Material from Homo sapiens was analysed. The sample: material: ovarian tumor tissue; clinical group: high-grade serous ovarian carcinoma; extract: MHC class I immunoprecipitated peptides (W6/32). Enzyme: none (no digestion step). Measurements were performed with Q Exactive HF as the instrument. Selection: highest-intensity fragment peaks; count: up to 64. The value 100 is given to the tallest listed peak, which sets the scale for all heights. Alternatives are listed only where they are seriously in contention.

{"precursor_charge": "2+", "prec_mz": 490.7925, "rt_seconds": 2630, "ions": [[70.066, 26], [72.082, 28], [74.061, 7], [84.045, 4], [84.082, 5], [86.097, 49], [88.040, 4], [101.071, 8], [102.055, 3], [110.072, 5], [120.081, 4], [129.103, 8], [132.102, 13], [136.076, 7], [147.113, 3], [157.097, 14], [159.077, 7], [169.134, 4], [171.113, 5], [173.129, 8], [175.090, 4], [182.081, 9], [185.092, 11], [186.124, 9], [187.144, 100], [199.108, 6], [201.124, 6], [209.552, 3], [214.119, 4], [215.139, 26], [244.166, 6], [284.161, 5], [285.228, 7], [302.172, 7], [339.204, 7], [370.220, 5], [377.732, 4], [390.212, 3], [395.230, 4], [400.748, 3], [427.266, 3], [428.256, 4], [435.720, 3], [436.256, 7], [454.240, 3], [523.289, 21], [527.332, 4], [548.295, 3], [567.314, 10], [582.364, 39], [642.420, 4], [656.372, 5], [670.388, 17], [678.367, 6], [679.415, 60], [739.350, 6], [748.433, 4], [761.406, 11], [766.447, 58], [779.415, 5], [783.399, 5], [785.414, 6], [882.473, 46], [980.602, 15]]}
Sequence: TISPPLQPK
Probability: 99%
Modifications: none
Molecular formula: C45H77N11O13
Mass error: +0.2 ppm
From protein: ATP-dependent RNA helicase DHX29 (DHX29, Q7Z478)
Neutral mass: 979.570 Da
Order not shown by the fragments: T1-I2, P5-Q7
Interpreted peaks: 70.066 = imm. P, 74.061 = a_1, 84.045 = imm. Q-NH3, 84.082 = imm. K-NH3, 86.097 = imm. L/I, 101.071 = imm. Q, 129.103 = y_1-H2O, 147.113 = y_1, 157.097 = SP-CO internal, 173.129 = IS-CO internal, 185.092 = SP internal, 187.144 = a_2, 201.124 = IS internal, 215.139 = b_2, 244.166 = y_2, 284.161 = b_3-H2O, 302.172 = b_3, 339.204 = PLQ internal, 395.230 = ISPP internal, 436.256 = PPLQ internal, 582.364 = y_5, 679.415 = y_6, 748.433 = y_7-H2O, 766.447 = y_7